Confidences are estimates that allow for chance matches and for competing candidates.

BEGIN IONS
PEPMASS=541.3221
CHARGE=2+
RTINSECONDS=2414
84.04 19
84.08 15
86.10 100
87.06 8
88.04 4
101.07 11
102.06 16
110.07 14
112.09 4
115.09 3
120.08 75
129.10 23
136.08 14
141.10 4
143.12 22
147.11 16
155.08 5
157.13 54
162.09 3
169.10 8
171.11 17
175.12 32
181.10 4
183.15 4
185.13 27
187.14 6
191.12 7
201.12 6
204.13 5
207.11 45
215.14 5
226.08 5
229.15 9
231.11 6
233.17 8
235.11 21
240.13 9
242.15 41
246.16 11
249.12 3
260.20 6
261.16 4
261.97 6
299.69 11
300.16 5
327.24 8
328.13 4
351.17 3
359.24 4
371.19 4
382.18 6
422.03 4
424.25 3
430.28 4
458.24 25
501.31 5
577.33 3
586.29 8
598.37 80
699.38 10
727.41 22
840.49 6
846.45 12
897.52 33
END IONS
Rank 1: ALGLEPAALAR [99%]
Modifications: none
Molecular formula: C48H84N14O14
Calculated mass: 1080.6291 Da
Mass error: +0.5 ppm
Intensity explained: 56%
Bond coverage: 9 of 10
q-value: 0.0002
Species: Canis lupus
Labelled peaks: 84.04 is imm. E-H2O; 86.10 is imm. L/I; 102.06 is imm. E; 112.09 is imm. R-NH3; 141.10 is internal PA-CO; 143.12 is internal LG-CO; 157.13 is a2; 169.10 is internal PA; 171.11 is internal LG; 175.12 is y1; 185.13 is b2; 240.13 is internal PAA; 242.15 is b3; 246.16 is y2; 299.69 is y6^2; 300.16 is internal GLE; 359.24 is y3; 424.25 is internal PAALA; 430.28 is y4; 501.31 is y5; 598.37 is y6; 727.41 is y7; 840.49 is y8; 897.52 is y9

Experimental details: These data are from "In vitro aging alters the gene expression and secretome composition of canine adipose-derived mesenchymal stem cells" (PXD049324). Origin (species): Canis lupus familiaris. Experimental condition: strain: adipose-derived mesenchymal stem cells; material: secretome (conditioned culture medium); health: healthy donor; medium: serum-free DMEM low glucose, 48 h; extract: TCA/deoxycholate protein precipitation, trypsin digest. Digestion protease: trypsin. The mass spectrometer was Q Exactive Plus.